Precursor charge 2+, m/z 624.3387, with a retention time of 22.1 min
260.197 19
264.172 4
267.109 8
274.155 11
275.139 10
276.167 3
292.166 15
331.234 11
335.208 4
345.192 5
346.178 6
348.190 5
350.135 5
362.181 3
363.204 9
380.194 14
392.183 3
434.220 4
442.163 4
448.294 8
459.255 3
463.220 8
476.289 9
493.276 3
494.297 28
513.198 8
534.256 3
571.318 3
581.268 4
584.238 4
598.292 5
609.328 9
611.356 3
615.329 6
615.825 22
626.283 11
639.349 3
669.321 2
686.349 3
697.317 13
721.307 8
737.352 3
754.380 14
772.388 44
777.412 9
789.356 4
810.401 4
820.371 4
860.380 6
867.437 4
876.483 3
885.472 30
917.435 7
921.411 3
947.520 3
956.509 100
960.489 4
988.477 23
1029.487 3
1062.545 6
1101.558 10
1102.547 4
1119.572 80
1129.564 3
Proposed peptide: KYAIYDYALK
Estimated confidence: 0.99
Modified residues: none | Calculated mass: 1246.6598 Da | Precursor error: +2.5 ppm | Explained intensity: 79% | Bond coverage: 9 of 9 | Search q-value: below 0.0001 | Source protein: D-alanine-D-alanine ligase family protein (MXAN_4097, Q1D4Z8) | Residues: 223-232 | Stretches of unproven order: none
Fragment assignments:
260.197,y2
264.172,a2
274.155,b2-H2O
275.139,b2-NH3
292.166,b2
331.234,y3
335.208,a3
345.192,b3-H2O
346.178,b3-NH3
348.190,int(YAI)
350.135,int(DYA)
363.204,b3
392.183,int(IYD)
442.163,int(YDY)
448.294,a4
459.255,b4-NH3
463.220,int(AIYD)
476.289,b4
494.297,y4
513.198,int(YDYA)
609.328,y5
611.356,a5
615.329,prec-H2O 2+
615.825,prec-NH3 2+
639.349,b5
737.352,b6-NH3
754.380,b6
772.388,y6
885.472,y7
917.435,b7
956.509,y8
960.489,a8
988.477,b8
1101.558,b9
1102.547,y9-NH3
1119.572,y9

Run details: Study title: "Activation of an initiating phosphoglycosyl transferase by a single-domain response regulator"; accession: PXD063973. The analysed material came from Myxococcus xanthus DK 1622. Recorded for this sample: strain: DK1622 background; material: cells. Digestion enzyme: trypsin. Instrument: Orbitrap Exploris 480; fragmentation: HCD.